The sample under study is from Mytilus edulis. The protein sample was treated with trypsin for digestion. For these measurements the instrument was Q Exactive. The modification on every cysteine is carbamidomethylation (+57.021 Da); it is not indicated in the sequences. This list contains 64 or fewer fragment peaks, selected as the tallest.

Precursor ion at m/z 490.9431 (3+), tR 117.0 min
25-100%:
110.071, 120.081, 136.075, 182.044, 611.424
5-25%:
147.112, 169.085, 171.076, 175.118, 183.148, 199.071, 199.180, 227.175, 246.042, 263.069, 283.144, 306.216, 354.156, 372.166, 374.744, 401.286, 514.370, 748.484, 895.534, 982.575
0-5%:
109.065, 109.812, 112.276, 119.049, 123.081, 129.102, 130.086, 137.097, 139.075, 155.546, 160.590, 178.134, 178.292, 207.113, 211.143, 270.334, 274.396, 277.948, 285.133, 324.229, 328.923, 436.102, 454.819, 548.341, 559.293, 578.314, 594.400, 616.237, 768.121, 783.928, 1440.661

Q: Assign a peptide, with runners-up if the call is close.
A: DM[+15.9949]LLSFHPLLLR
Estimated confidence: 0.99
Alternatives: -

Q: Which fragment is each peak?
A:
y1	175.118
y3	401.286
y4	514.370
y5	611.424
y5²⁺	306.216
y6	748.484
y6²⁺	374.744
y8	982.575
y9²⁺	548.341
b2	263.069
y5-NH3	594.400
b2-CH4SO	199.071
internal PL-CO	183.148
internal LL-CO	199.180
internal PL	211.143
internal LL	227.175
internal FH	285.133
internal PLL	324.229
internal SFH-H2O	354.156
internal SFH	372.166
imm(H)	110.071
imm(F)	120.081

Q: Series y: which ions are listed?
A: y1, y3, y4, y5, y6, y8 and y9.

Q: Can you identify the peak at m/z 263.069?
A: The ion observed at m/z 263.069 is b2. It represents the first 2 residues (DM), charge 1+.